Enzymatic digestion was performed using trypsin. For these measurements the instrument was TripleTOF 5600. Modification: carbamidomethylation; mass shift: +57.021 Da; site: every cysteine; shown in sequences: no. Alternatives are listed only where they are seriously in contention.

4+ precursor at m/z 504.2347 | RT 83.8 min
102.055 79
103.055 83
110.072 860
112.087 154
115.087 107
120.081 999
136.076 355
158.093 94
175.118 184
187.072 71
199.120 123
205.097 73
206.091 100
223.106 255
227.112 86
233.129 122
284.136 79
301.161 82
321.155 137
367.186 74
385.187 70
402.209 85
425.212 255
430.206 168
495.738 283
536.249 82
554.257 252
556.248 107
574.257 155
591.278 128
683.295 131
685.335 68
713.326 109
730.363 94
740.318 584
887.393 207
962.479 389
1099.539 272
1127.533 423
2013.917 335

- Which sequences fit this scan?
  RSGESGRPYHFGEESYR
Match confidence: 99%

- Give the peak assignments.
  102.06 = immonium E, 110.07 = immonium H, 112.09 = immonium R-NH3, 120.08 = immonium F, 136.08 = immonium Y, 158.09 = y1-NH3, 175.12 = y1, 187.07 = int(GE), 205.10 = int(FG), 227.11 = b2-NH3, 284.14 = b3-NH3, 301.16 = b3, 321.16 = y2-NH3, 402.21 = a4, 425.21 = y3, 430.21 = b4, 495.74 = b9++, 536.25 = y4-H2O, 554.26 = y4, 556.25 = b6-H2O, 574.26 = b6, 683.30 = y5, 713.33 = b7-NH3, 730.36 = b7, 740.32 = y6, 887.39 = y7, 1099.54 = a10, 1127.53 = b10, 2013.92 = p